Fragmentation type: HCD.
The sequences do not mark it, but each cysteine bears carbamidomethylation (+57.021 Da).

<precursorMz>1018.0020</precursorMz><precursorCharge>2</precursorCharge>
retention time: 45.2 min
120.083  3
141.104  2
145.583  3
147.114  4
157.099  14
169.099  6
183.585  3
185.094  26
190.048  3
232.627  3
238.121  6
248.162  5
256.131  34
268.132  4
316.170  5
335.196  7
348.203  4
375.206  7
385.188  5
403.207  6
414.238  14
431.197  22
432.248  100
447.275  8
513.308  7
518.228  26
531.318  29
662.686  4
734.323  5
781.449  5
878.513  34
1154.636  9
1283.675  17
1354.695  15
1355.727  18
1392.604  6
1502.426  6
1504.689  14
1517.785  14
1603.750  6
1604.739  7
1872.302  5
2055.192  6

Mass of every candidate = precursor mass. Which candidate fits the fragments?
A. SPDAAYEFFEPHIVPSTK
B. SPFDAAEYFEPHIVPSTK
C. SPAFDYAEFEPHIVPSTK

Choice C, SPAFDYAEFEPHIVPSTK. Compare the matched b and y ions: 11 for A, 13 for B and 15 for C.

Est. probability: 99%
Identified fragments: {"120.083": "immonium F", "141.104": "int PA-CO", "147.114": "y1", "157.099": "a2", "169.099": "int PA", "185.094": "b2", "238.121": "b3-H2O", "248.162": "y2", "256.131": "b3", "316.170": "int PAF", "335.196": "y3", "348.203": "int PHI", "375.206": "a4", "385.188": "b4-H2O", "403.207": "b4", "414.238": "y4-H2O", "431.197": "int PAFD", "432.248": "y4", "447.275": "int PHIV", "513.308": "y5-H2O", "518.228": "b5", "531.318": "y5", "734.323": "b7-H2O", "878.513": "y8", "1154.636": "y10", "1283.675": "y11", "1354.695": "y12", "1504.689": "b13", "1517.785": "y13", "1603.750": "b14"}